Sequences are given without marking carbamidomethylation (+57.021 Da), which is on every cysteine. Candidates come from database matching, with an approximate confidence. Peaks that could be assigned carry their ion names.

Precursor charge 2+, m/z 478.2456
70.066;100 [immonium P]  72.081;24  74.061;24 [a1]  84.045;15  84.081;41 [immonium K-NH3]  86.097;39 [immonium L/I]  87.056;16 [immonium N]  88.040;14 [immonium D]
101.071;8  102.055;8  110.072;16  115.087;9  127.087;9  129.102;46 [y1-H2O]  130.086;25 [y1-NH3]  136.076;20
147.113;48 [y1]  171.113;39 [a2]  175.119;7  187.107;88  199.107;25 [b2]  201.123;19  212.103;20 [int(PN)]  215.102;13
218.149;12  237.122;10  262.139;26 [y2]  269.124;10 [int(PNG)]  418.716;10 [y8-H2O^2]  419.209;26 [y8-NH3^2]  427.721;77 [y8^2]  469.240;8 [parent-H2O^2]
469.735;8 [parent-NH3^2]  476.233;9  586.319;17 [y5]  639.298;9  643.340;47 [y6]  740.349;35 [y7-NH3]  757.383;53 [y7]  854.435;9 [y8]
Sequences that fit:
1. TPNGPNIDK (99%)
PTMs: none | Precursor mass error: -0.4 ppm | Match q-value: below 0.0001 | Protein match: Heat shock protein 105 kDa (Hsph1, Q61699) | Position in protein: 816-824 | Species: Mus musculus | Order taken from the database: P5-I7

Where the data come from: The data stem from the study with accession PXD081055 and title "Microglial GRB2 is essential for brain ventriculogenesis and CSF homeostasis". Source organism: Mus musculus. Enzyme: trypsin. The measurements used Q Exactive Plus as the mass spectrometer and HCD for fragmentation.